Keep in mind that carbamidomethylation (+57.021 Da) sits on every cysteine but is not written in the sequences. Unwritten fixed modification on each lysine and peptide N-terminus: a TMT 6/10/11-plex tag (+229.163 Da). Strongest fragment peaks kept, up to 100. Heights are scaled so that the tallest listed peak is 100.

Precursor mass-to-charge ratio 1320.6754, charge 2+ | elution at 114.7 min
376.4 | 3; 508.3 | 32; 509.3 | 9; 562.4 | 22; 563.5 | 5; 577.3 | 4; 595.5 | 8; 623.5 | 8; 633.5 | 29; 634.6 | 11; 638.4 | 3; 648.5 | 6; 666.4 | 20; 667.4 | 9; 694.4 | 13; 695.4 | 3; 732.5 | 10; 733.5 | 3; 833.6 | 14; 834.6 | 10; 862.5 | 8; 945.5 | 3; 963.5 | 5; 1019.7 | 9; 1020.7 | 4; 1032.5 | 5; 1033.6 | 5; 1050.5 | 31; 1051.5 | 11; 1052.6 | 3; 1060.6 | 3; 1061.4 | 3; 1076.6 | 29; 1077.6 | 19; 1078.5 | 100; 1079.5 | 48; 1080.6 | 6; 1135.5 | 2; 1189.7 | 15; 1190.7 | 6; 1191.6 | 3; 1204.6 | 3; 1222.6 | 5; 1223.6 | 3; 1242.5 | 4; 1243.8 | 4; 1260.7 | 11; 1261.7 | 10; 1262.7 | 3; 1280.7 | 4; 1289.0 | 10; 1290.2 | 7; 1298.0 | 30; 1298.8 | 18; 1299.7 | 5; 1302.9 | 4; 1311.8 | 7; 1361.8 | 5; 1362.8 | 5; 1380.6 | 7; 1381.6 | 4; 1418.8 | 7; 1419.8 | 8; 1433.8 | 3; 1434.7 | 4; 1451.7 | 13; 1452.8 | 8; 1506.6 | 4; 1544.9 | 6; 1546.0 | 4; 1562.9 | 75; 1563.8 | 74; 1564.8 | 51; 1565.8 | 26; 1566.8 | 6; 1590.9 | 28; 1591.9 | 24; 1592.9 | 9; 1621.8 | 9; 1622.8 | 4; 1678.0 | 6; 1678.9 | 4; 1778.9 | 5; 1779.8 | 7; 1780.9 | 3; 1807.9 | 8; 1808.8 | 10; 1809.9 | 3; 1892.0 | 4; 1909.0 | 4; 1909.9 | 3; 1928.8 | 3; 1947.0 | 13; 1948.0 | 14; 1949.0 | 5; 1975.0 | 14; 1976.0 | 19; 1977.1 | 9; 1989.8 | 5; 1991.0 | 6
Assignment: none found

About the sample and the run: This one is from Mus musculus. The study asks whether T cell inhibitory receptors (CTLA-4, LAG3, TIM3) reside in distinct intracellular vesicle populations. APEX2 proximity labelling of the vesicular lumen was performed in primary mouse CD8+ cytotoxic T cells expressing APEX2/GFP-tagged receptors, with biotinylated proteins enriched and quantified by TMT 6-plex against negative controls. Sample details: strain: CL4 TCR transgenic BALB/c; material: CD8+ cytotoxic T cells; medium: IL-2 medium; extract: streptavidin pull-down of APEX2 biotinylated proteins. Enzymatic digestion was performed using trypsin. Measured on Orbitrap Fusion (CID). Fragment tolerance: 0.5 m/z.